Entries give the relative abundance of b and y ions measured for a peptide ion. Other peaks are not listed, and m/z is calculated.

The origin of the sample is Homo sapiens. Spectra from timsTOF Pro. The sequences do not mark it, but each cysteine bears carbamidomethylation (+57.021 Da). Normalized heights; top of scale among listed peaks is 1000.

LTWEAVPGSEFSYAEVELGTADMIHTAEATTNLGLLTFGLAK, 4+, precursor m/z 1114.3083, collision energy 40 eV
* [388.2554]=769 y(4)
* [530.2609]=622 b(4)
* [535.3239]=526 y(5)
* [601.2980]=301 b(5)
* [624.3715]=615 y(12)²⁺
* [636.3715]=327 y(6)
* [700.3665]=1000 b(6)
* [749.4556]=327 y(7)
* [919.5612]=564 y(9)
* [929.5071]=436 y(18)²⁺
* [1032.6451]=372 y(10)
* [1144.6014]=308 y(22)²⁺
* [1146.6881]=474 y(11)
* [1223.6360]=558 y(24)²⁺
* [1247.7358]=936 y(12)
* [1344.6993]=397 y(26)²⁺

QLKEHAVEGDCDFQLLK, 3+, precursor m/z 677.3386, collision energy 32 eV
* [370.2449]=421 b(3)
* [403.7296]=631 b(7)²⁺
* [501.3395]=505 y(4)
* [554.2751]=542 b(10)²⁺
* [612.7819]=268 y(10)²⁺
* [636.3464]=389 b(5)
* [648.4079]=505 y(5)
* [662.3161]=858 y(11)²⁺
* [707.3835]=579 b(6)
* [763.4349]=416 y(6)
* [766.3641]=458 y(13)²⁺
* [806.4519]=158 b(7)
* [829.3674]=1000 b(14)²⁺
* [894.9329]=874 y(15)²⁺
* [923.4655]=321 y(7)
* [1095.5139]=469 y(9)
* [1224.5565]=500 y(10)
* [1323.6249]=458 y(11)
* [1394.6620]=426 y(12)

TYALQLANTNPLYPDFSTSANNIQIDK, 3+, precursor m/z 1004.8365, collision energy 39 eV
* [265.1183]=942 b(2)
* [336.1554]=91 b(3)
* [375.2238]=190 y(3)
* [449.2395]=670 b(4)
* [503.2824]=934 y(4)
* [552.2882]=975 y(10)²⁺
* [577.2980]=446 b(5)
* [616.3665]=686 y(5)
* [690.3821]=818 b(6)
* [730.4094]=678 y(6)
* [761.4192]=620 b(7)
* [775.3783]=488 y(14)²⁺
* [844.4523]=513 y(7)
* [856.9099]=83 y(15)²⁺
* [915.4894]=521 y(8)
* [961.9783]=637 y(17)²⁺
* [976.5098]=521 b(9)
* [1002.5214]=628 y(9)
* [1090.5527]=471 b(10)
* [1103.5691]=74 y(10)
* [1162.0637]=1000 y(21)²⁺
* [1190.6012]=190 y(11)
* [1282.6350]=587 y(23)²⁺
* [1300.6896]=455 b(12)
* [1339.1770]=719 y(24)²⁺
* [1549.7493]=347 y(14)

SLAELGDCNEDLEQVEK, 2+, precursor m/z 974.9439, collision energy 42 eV
* [276.1554]=390 y(2)
* [375.2238]=1000 y(3)
* [401.2031]=593 b(4)
* [503.2824]=424 y(4)
* [514.2871]=398 b(5)
* [571.3086]=585 b(6)
* [632.3250]=157 y(5)
* [686.3356]=631 b(7)
* [745.4091]=437 y(6)
* [846.3662]=97 b(8)
* [860.4360]=331 y(7)
* [989.4786]=318 y(8)
* [1103.5215]=284 y(9)
* [1204.4786]=297 b(11)
* [1263.5521]=377 y(10)
* [1317.5627]=38 b(12)
* [1435.6006]=271 y(12)
* [1446.6053]=271 b(13)
* [1548.6846]=292 y(13)